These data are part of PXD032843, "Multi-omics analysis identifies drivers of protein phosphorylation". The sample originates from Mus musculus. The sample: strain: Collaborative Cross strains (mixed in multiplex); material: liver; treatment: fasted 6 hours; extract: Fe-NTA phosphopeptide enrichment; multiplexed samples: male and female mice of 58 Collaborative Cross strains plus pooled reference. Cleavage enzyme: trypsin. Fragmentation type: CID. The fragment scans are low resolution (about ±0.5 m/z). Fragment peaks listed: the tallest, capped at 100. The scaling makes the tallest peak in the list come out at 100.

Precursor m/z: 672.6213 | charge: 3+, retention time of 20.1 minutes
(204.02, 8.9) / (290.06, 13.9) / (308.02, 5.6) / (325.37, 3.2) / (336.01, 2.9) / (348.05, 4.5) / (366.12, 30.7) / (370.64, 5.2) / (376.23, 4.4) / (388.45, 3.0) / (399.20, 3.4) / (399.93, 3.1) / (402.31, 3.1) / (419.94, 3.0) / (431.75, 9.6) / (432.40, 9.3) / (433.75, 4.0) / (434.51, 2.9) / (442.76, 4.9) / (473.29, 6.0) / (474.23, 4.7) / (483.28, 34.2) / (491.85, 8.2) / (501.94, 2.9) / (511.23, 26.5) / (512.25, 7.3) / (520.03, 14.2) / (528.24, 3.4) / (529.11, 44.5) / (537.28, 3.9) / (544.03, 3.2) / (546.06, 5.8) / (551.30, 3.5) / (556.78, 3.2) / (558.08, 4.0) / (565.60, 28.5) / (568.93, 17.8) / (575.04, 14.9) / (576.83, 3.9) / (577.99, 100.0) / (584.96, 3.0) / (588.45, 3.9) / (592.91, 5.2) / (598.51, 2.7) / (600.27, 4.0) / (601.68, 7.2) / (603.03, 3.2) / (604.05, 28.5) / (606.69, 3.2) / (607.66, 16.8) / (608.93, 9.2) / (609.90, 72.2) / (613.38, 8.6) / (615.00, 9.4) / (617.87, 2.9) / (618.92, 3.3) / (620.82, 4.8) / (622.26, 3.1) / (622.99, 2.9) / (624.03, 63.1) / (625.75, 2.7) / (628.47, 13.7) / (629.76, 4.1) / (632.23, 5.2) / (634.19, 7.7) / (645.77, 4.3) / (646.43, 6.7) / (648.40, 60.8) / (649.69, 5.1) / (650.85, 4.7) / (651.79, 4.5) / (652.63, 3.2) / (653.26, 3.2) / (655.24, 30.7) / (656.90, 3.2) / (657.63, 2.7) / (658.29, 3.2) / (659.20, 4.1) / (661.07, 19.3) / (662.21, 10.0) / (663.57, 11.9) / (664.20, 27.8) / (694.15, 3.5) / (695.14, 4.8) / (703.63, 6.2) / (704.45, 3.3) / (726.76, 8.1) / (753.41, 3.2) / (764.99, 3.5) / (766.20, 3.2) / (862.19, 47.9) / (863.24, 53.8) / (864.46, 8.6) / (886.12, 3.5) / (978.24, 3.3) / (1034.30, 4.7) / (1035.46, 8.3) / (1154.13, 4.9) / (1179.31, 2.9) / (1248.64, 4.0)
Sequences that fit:
- [TMT6plex]-GSHC[Carbamidomethyl]S[Phospho]GSGDPAEYNLR 80%
- [TMT6plex]-GS[Phospho]HC[Carbamidomethyl]SGSGDPAEYNLR 10%
- [TMT6plex]-GSHC[Carbamidomethyl]SGS[Phospho]GDPAEYNLR 10%
Precursor neutral mass: 2014.842 Da
Peaks accounted for under the best match:
402.31 y3
862.19 y7
431.75 y7(2+)
753.41 y13(2+)
511.23 b3
491.85 b7(2+)
520.03 b8(2+)
577.99 b9(2+)
726.76 b12(2+)
664.20 y12-H2O(2+)
370.64 b5-H3PO4(2+)
399.20 b6-H3PO4(2+)
442.76 b7-H3PO4(2+)
529.11 b9-H3PO4(2+)
568.93 b9-H2O(2+)
483.28 a3
512.25 b3 isotope